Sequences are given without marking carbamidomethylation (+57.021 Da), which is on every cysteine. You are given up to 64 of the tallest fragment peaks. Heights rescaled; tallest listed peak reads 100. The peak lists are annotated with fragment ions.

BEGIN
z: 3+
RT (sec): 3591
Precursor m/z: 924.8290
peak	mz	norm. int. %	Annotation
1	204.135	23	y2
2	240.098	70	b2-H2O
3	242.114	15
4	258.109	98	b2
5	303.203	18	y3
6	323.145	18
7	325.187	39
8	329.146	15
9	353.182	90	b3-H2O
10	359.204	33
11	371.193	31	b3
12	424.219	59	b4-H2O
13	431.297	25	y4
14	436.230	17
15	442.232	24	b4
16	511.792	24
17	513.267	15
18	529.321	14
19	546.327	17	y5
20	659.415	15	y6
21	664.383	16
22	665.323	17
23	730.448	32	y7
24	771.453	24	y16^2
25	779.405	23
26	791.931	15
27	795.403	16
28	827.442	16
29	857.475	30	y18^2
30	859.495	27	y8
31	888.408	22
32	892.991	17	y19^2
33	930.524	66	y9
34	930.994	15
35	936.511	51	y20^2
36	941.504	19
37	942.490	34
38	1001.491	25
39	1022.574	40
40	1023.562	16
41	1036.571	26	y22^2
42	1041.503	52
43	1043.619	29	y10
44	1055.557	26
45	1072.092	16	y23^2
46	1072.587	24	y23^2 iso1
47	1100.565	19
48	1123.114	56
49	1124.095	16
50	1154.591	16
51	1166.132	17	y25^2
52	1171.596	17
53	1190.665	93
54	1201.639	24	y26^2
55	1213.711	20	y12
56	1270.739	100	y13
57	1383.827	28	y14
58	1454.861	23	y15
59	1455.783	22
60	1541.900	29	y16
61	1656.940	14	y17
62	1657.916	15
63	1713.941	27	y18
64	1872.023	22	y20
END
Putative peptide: EQIASTASISAGDSAIGGLIAEALDKVGK (99%)
Modifications: none
Molecular formula: C118H202N32O44
Monoisotopic mass: 2771.4553 Da
Matched intensity: 58%
Bonds covered: 23 of 28
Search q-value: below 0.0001
Order not shown by the fragments: E1-Q2, S5-T6, S8-I9, G18-L19, G28-K29

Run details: Sample species: Frankia alni ACN14a. Sample conditions: strain: ACN14a. Proteins were subjected to digestion with trypsin. The measurements were made on Q Exactive.